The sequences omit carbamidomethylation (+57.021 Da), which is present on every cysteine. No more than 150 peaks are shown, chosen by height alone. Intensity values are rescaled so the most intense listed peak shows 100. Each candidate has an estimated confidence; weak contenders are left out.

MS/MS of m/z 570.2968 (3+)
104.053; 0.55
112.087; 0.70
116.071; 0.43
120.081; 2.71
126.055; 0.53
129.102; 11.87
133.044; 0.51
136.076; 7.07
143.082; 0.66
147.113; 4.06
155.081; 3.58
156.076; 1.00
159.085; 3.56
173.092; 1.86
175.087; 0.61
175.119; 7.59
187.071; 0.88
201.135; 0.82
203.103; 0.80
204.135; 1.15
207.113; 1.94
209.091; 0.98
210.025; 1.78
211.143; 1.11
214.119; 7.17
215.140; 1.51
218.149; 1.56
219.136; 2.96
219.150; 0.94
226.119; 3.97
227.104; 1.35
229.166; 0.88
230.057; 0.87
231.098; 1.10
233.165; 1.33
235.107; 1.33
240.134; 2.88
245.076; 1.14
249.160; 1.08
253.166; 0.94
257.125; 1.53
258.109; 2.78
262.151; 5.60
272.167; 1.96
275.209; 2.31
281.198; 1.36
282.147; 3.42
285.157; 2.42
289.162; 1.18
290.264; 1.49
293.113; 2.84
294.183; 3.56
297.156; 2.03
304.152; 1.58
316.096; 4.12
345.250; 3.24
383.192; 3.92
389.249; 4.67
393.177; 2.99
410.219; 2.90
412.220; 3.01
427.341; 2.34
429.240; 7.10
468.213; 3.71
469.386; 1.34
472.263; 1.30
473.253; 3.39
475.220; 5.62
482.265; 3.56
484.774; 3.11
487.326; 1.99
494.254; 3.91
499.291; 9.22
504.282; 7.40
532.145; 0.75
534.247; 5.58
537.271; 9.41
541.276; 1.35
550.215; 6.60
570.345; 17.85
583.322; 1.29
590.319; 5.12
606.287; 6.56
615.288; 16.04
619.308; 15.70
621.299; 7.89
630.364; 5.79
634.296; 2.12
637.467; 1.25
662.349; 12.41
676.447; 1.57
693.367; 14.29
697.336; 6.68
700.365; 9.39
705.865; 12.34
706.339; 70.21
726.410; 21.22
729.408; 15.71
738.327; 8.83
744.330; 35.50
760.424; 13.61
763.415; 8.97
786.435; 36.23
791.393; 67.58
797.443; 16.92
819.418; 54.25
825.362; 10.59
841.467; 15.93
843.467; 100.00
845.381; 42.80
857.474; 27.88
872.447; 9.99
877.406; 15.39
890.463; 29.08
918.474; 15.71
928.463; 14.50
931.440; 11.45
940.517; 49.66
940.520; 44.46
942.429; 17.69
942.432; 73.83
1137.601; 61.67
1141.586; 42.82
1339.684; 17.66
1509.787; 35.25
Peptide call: KIGEAYEVLSDDNKK
Reliability: near certain, 99%
Mods: none
Molecular formula: C74H121N19O27
Calculated mass: 1707.8679 Da
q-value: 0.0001
Protein: Chloroplast DnaJ-like protein 1 (CDJ1, Q66YD3)
Residues: 91-105
Order taken from the database: K1-A5
Explained peaks: {"147.11": "y(1) +K", "275.21": "y(2) +K", "389.25": "y(3) +N", "504.28": "y(4) +D", "619.31": "y(5) +D", "706.34": "y(6) +S", "819.42": "y(7) +L", "410.22": "y(7)^2", "918.47": "y(8) +V", "499.29": "b(5)", "662.35": "b(6) +Y", "791.39": "b(7) +E", "890.46": "b(8) +V", "129.10": "y(1)-H2O", "697.34": "y(12)-NH3^2", "281.20": "b(3)-H2O", "482.27": "b(5)-NH3", "872.45": "b(8)-H2O", "537.27": "b(10)-NH3^2", "258.11": "int GEA", "136.08": "imm. Y"}

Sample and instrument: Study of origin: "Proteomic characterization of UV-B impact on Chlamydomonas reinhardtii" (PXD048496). The sample derives from Chlamydomonas reinhardtii. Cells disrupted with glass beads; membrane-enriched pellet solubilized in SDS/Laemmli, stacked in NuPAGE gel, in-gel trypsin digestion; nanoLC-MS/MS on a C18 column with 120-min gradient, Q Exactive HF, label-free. Sample conditions: material: cells, membrane-enriched pellet; treatment: UV-B; time: 16 h; medium: High Salt Medium. Digestion protease: trypsin. The peptides were measured on Q Exactive HF.